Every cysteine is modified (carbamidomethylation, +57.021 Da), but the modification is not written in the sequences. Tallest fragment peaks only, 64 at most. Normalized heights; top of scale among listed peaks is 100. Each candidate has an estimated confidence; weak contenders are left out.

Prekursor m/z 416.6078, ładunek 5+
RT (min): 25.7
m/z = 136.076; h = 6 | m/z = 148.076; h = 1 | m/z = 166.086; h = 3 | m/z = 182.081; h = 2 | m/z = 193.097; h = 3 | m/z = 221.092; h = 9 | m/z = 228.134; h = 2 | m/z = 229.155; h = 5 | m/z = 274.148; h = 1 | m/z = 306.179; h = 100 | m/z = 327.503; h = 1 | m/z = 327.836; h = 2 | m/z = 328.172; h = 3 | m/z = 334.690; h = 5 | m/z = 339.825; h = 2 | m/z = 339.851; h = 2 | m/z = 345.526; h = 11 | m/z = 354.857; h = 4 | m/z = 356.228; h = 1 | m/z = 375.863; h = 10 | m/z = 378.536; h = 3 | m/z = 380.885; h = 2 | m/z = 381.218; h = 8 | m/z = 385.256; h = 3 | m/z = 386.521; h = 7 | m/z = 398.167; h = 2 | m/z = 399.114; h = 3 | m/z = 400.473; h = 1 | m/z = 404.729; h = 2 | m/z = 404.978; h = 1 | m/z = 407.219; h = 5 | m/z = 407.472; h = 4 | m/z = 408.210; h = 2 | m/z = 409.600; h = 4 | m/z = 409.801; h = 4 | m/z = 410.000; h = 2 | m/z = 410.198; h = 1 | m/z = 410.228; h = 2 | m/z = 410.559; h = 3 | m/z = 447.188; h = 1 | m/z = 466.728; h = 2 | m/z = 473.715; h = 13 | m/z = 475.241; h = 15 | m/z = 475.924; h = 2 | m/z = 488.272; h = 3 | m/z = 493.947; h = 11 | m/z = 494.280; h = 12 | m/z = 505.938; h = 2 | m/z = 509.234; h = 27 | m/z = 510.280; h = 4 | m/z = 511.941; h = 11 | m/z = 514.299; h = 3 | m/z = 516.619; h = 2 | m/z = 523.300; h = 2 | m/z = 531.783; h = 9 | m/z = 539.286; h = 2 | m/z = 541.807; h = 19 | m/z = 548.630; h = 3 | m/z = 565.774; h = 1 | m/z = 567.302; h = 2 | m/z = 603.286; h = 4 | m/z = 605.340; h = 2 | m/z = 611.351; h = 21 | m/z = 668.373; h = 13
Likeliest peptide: KKERYDEIANEM(ox)RHML [about even]; alternatively KKERYDEIANEMRHM(ox)L [less likely]
The peaks do not settle the modification site.
Precursor neutral mass: 2078.003 Da
Labelled peaks under the best match:
ion	m/z
imm. Y	136.076
b(6) 3+	274.148
y(8) 3+	339.825
b(8) 3+	354.857
b(9) 3+	378.536
b(7)-NH3 2+	466.728
y(7) 2+	473.715
b(7) 2+	475.241
y(8) 2+	509.234
b(8) 2+	531.783
y(9) 2+	565.774
b(9) 2+	567.302

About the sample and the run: This sample is of Chlamydomonas reinhardtii origin. Recorded for this sample: run type: fraction series; strain: UTEX 90; material: whole-cell native extract; treatment: DSSO crosslinking (0.5 mM, 1 hour); extract: size exclusion chromatography fraction of native extract; fraction: SEC fraction 15. The digestion used chymotrypsin. Acquisition: CID on Orbitrap Fusion Lumos.